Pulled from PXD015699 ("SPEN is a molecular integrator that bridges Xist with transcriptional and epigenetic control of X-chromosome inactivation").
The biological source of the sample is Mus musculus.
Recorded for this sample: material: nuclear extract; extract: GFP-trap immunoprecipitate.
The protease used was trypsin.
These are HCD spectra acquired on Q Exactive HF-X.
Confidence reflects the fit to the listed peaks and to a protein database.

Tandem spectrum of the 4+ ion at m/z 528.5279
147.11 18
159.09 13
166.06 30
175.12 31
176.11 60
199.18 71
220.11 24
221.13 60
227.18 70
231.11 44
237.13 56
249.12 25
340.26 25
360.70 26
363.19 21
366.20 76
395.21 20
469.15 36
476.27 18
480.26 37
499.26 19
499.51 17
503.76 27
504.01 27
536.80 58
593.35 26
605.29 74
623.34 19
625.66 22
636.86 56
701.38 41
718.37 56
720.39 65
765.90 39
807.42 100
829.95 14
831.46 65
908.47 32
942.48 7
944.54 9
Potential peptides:
1) VHTDKEESLLLDWDRVR | 99%
Formula: C92H147N27O30; Theoretical neutral mass: 2110.0807 Da; Mass error: +0.8 ppm; Intensity explained: 36%; Backbone bonds with an ion: 11 of 16; From protein: DNA topoisomerase 3-beta-1 (Top3b, Q9Z321); Species: Mus musculus
Explained peaks: 159.09 imm(W) | 175.12 y1 | 237.13 b2 | 340.26 LLL internal | 366.20 y5^2 | 480.26 y7^2 | 503.76 y16^4 | 504.01 y16^4 M+1 | 536.80 y8^2 | 593.35 y9^2 | 625.66 y15^3 | 636.86 y10^2 | 701.38 y11^2 | 765.90 y12^2 | 829.95 y13^2 | 942.48 y7-NH3
Probable second peptide in the scan: FTSPFLSEK [z=2] - 147.11 y1 | 249.12 b2 | 363.19 y3 | 476.27 y4 | 623.34 y5 | 720.39 y6 | 807.42 y7 | 908.47 y8